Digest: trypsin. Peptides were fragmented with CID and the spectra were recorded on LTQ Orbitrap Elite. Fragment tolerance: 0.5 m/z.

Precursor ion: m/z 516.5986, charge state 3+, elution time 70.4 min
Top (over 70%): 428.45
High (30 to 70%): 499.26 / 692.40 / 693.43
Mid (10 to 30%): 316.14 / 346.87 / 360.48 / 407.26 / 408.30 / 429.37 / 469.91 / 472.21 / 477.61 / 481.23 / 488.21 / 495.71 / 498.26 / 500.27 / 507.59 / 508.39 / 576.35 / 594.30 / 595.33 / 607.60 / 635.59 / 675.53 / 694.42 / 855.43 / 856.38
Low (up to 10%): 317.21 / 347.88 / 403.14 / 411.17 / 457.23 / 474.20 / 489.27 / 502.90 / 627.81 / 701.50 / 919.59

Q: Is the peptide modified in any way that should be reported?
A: Yes. Reportable: oxidation on M3 and oxidation on M12.

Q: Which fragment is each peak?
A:
- 407.26: y3 +LM[Oxidation]K
- 692.40: y6 +GDL
- 346.87: y6^2
- 855.43: y7 +Y
- 428.45: y7^2
- 408.30: b3 +LFM[Oxidation]
- 594.30: b5 +SV
- 693.43: b6 +V
- 457.23: b8^2 +YG
- 627.81: b11^2 +DLL
- 701.50: b12^2 +M[Oxidation]
- 576.35: b5-H2O
- 635.59: y5 or y11-H2O^2
- 694.42: b6 13C

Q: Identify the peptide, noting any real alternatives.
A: LFM[Oxidation]SVVYGDLLM[Oxidation]K
Match confidence: very strong, 99%